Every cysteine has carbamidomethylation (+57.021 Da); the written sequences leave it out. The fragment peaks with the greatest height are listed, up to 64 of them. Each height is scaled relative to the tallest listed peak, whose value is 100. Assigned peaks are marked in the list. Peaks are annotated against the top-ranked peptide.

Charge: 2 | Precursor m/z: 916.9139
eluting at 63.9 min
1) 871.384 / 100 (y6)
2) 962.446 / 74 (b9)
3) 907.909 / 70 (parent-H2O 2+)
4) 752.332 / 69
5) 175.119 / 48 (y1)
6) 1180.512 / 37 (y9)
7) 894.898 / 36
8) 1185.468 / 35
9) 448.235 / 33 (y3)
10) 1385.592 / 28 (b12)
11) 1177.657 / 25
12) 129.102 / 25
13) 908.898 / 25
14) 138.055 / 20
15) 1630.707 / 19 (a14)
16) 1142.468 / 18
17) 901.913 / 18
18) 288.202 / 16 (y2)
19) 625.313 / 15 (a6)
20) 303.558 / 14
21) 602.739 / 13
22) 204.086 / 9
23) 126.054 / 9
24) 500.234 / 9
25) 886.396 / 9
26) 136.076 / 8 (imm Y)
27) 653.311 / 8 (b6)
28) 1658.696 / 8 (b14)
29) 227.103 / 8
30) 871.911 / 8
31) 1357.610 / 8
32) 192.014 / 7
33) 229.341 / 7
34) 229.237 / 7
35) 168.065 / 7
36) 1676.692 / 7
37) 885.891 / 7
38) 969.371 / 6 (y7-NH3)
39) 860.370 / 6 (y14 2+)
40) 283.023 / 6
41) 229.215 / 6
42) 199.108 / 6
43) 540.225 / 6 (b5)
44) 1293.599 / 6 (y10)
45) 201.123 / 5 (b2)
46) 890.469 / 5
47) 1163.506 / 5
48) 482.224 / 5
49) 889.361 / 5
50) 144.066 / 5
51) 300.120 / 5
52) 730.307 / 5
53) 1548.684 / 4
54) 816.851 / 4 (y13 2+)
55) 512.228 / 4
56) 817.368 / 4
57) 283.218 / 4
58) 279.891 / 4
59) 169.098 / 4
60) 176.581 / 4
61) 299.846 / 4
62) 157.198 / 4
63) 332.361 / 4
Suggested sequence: ISETSLPPDMYECLR and a sodium ion in place of a proton (+21.982 Da), position not fixed by the fragments - 90%

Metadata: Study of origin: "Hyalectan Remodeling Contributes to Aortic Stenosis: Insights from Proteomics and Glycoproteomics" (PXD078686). The analysed material came from Homo sapiens. The sample: material: aortic valve leaflet; extract: 4 M guanidine hydrochloride extract (core matrisome), deglycosylated. The digestion used trypsin. Spectra were acquired by HCD fragmentation; the instrument was Q Exactive HF.